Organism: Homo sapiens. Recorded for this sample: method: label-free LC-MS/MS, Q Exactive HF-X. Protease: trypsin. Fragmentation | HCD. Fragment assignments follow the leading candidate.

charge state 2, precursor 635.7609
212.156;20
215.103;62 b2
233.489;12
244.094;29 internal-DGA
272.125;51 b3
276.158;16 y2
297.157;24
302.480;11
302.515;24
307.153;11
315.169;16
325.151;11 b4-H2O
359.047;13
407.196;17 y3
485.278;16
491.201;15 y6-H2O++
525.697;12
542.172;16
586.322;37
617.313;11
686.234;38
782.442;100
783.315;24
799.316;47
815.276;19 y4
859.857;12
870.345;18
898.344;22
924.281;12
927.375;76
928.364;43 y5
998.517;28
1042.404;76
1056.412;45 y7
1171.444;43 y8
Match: VDGALC[Glutathione]MEK
P(correct): 90%
Mods: glutathionylation on C6 | Formula: C49H83N13O20S3 | Monoisotopic mass: 1269.5039 Da | Error: +2.6 ppm | Bonds covered: 7 of 8 | Source protein: Hemopexin (HPX, P02790) | Location: 403-411